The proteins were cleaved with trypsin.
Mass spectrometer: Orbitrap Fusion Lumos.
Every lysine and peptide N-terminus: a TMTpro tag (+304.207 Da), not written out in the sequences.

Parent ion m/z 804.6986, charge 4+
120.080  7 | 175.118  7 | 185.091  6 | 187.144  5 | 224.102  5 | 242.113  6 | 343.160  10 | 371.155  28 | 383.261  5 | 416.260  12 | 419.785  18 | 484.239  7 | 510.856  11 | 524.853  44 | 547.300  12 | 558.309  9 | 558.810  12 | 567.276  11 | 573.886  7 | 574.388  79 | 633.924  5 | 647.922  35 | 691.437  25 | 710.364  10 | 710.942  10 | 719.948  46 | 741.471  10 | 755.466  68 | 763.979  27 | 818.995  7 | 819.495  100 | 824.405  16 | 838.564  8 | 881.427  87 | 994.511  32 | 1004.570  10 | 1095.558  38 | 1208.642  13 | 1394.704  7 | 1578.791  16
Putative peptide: TKPIVFSGAQPSGELTIGNYMGALR
Match confidence: 99%
Alternative assignments: none close
Mods: only the fixed ones
Calculated monoisotopic mass: 3214.7669 Da
Share of listed intensity explained: 86%
Backbone bonds with an ion: 18 of 24
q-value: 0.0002
Observed mass: 3214.765 Da
Fragment assignments:
175.118,y1
416.260,y4
547.300,y5
710.364,y6
824.405,y7
881.427,y8
994.511,y9
1095.558,y10
1208.642,y11
1394.704,y13
1578.791,y15
838.564,b2
419.785,b2²⁺
524.853,b4²⁺
574.388,b5²⁺
647.922,b6²⁺
691.437,b7²⁺
719.948,b8²⁺
755.466,b9²⁺
819.495,b10²⁺
1004.570,b14²⁺
710.942,b8-H2O²⁺
185.091,internal PS
224.102,internal PSG-H2O
242.113,internal PSG
371.155,internal PSGE
484.239,internal PSGEL
120.080,immonium F